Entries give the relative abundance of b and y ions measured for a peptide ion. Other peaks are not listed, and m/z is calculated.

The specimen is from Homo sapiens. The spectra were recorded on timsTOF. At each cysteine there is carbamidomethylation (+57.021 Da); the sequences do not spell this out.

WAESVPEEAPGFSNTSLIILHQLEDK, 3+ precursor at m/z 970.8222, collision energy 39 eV
  258.124(44) <b2>
  387.166(37) <b3>
  391.182(31) <y3>
  474.198(34) <b4>
  498.280(39) <y8^2+>
  554.822(89) <y9^2+>
  573.267(59) <b5>
  632.325(31) <y5>
  670.320(17) <b6>
  769.384(100) <y6>
  882.468(24) <y7>
  956.512(69) <y17^2+>
  995.552(8) <y8>
  1169.600(88) <y21^2+>
  1219.134(37) <y22^2+>
  1262.650(60) <y23^2+>
  1327.171(34) <y24^2+>
  1409.800(7) <y12>

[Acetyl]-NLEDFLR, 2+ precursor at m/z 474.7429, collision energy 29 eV
  270.145(45) <b2>
  435.271(100) <y3>
  514.214(44) <b4>
  550.298(41) <y4>
  661.283(36) <b5>
  679.341(84) <y5>

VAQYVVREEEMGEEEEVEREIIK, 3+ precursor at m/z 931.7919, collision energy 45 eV
  443.771(100) <y7^2+>
  561.303(67) <b5>
  602.304(96) <b10^2+>
  696.335(53) <b12^2+>
  701.857(70) <y11^2+>
  787.467(38) <y6>
  816.473(52) <b7>
  886.536(7) <y7>
  924.930(42) <y15^2+>
  945.515(68) <b8>
  1067.502(35) <y17^2+>
  1074.558(33) <b9>
  1248.102(30) <y20^2+>
  1267.589(53) <b21^2+>
  1324.131(35) <b22^2+>
  1347.650(42) <y22^2+>
  1391.662(12) <b12>

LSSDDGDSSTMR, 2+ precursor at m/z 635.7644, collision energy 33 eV
  403.182(13) <b4>
  494.239(59) <y4>
  518.209(48) <b5>
  581.271(38) <y5>
  696.298(65) <y6>
  753.320(100) <y7>
  868.346(49) <y8>
  1070.406(56) <y10>

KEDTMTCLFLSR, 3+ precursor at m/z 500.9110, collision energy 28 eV
  258.145(44) <b2>
  373.172(20) <b3>
  375.235(21) <y3>
  448.737(27) <y7^2+>
  474.219(61) <b4>
  490.215(44) <b8^2+>
  522.303(91) <y4>
  605.260(40) <b5>
  622.294(31) <y10^2+>
  635.388(100) <y5>
  706.308(64) <b6>
  795.418(42) <y6>
  866.338(30) <b7>
  979.422(23) <b8>